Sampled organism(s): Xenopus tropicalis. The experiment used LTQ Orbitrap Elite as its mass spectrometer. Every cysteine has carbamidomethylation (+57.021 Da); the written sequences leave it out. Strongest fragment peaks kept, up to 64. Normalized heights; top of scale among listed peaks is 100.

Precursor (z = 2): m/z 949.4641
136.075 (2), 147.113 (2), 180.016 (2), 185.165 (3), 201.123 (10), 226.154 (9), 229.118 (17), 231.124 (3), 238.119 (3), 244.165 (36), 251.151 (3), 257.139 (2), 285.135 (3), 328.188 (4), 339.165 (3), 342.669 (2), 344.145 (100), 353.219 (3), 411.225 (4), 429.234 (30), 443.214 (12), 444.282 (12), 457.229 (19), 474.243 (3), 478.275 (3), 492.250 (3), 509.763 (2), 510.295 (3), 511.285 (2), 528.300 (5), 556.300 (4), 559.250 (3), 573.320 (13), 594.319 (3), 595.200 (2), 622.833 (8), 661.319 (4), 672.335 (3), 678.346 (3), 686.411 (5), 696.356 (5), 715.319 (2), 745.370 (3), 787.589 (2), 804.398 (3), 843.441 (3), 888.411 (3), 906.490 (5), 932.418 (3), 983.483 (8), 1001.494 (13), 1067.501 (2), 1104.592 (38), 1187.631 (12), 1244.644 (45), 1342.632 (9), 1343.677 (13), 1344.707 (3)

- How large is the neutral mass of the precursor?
  1896.914 Da, obtained as 2 × (m/z − 1.00728).

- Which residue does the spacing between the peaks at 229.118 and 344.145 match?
  gap=115.027; residue=aspartate (D); residue mass=115.027

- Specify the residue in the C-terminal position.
  Lysine, K.

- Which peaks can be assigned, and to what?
  y1 = 147.113 | y2 = 244.165 | y4 = 444.282 | y5 = 573.320 | y6 = 686.411 | y8 = 906.490 | y10 = 1104.592 | y12 = 1342.632 | b2 = 229.118 | b3 = 344.145 | b4 = 457.229 | b5 = 556.300 | y2-H2O = 226.154 | y11-H3PO4 = 1187.631 | y11-H3PO4++ = 594.319 | y12-H3PO4 = 1244.644 | y12-H3PO4++ = 622.833 | b7-H3PO4 = 696.356 | a2 = 201.123 | a4 = 429.234 | a5 = 528.300 | internal DLV = 328.188 | internal DDLV = 443.214 | internal PTGYIE = 661.319 | imm. Y = 136.075

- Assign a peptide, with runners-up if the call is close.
  LDDLVGT(ph)PTGYIESLPK
Confidence: 0.99
Alternative assignments: none found